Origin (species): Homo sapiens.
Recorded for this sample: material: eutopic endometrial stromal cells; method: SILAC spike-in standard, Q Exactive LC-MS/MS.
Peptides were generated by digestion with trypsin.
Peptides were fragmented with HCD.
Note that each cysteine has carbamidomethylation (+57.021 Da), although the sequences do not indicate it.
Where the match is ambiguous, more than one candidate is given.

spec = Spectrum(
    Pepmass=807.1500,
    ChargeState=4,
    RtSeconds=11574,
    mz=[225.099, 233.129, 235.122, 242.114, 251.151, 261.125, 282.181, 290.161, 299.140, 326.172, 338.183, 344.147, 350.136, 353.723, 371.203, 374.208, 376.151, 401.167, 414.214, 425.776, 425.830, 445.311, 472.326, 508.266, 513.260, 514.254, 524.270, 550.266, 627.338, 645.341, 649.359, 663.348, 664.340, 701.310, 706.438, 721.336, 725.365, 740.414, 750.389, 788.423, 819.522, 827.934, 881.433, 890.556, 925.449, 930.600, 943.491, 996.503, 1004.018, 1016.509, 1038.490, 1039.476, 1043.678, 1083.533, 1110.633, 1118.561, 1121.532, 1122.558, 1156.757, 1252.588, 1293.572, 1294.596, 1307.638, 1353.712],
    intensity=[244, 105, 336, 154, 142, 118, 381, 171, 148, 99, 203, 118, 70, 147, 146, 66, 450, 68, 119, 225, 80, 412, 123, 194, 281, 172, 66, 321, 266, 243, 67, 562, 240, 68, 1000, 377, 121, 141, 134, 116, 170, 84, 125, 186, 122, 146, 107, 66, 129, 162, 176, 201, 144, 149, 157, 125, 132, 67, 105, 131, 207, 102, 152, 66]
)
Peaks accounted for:
y3 371.203
y4 508.266
y6 750.389
y7 881.433
y9 1122.558
y11 1307.638
y14^2+ 827.934
b2 225.099
b3 338.183
b5 550.266
b6 663.348
b9 1038.490
y18-H2O^2+ 1004.018
b6-H2O 645.341
b23-NH3^2+ 1294.596
int. LPD 326.172
int. LPY 374.208
int. PYD 376.151
Best match: HSLPDLPYDYGALEPHINAQIMQ[Deamidated]LHHSK
Probability: 90%
Not ruled out: none found
Formula: C145H217N39O43S
Precursor error: -0.1 ppm
Matched intensity: 30%
Bonds covered: 12 of 27
Taxon: Homo sapiens
Measured neutral mass: 3224.571 Da
Order not fixed by the main ion series: H1-S2, P4-D5, P7-D9, Y10-E14, P15-I17, N18-A19, Q20-I21, Q23-L24, H26-K28